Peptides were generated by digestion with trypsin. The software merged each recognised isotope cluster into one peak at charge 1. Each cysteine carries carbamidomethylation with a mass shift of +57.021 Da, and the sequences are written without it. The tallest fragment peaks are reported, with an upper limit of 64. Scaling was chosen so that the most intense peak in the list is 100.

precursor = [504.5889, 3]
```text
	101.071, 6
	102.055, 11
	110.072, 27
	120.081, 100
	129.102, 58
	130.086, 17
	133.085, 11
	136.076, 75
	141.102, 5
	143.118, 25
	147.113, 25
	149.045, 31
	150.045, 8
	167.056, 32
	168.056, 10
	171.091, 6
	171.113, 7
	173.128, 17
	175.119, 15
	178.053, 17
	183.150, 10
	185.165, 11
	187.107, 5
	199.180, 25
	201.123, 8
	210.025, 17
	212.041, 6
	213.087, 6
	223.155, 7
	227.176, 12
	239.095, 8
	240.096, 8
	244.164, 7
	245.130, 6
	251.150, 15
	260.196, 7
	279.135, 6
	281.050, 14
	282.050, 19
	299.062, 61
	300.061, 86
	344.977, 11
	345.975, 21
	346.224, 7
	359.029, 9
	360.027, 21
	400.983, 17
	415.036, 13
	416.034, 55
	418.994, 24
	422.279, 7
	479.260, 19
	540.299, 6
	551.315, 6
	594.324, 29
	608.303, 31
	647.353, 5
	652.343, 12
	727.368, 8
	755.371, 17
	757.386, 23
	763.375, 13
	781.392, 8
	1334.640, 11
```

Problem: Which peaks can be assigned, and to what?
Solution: 102.06 imm E, 110.07 imm H, 120.08 imm F, 129.10 y1-H2O, 130.09 y1-NH3, 136.08 imm Y, 147.11 y1, 223.16 a2, 251.15 b2, 346.22 b3-H2O, 422.28 y3, 479.26 b4, 594.32 y5, 608.30 b5, 755.37 b6, 757.39 y6

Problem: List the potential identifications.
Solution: HLLDEFYGDFKK
Confidence: very strong
Other candidates: none found

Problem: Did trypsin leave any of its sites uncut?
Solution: 1: after K11.

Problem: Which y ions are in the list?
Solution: y1, y3, y5 and y6.

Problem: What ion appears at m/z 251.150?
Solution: It is b2 at m/z 251.150: the first 2 residues (HL), charge 1+.